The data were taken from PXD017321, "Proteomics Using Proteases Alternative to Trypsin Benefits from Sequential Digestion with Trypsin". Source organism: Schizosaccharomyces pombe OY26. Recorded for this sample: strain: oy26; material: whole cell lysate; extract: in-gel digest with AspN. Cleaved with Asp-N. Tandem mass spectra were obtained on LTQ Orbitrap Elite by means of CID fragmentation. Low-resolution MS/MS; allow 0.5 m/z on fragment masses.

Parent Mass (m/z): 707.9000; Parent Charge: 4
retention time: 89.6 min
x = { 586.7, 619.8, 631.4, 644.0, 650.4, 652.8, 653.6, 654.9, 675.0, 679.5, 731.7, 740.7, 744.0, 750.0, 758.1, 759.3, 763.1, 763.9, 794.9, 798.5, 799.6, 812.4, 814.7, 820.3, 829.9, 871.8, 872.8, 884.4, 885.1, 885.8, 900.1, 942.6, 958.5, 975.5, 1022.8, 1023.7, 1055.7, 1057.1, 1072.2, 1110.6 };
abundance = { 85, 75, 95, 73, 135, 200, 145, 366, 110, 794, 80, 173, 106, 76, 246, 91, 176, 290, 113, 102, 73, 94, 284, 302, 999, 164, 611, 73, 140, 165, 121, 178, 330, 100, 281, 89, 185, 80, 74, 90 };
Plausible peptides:
- DVKSQKVEFENPLILLSEKKVSAVQ	99%
Matched intensity: 40% | Cleavages seen: 10 of 24 | From protein: Heat shock protein 60, mitochondrial (hsp60, Q09864) | Organism: Schizosaccharomyces pombe | Order not fixed by the main ion series: D1-K3, S4-K6, P12-I14, S17-K19, K20-Q25
Assigned peaks:
- 631.4: y6
- 652.8: b11²⁺
- 758.1: b13²⁺ or y20³⁺
- 763.1: y14²⁺
- 814.7: b14²⁺
- 820.3: y15²⁺
- 829.9: y22³⁺
- 884.4: y16²⁺
- 958.5: y17²⁺
- 975.5: y9
- 1022.8: y18²⁺
- 1072.2: y19²⁺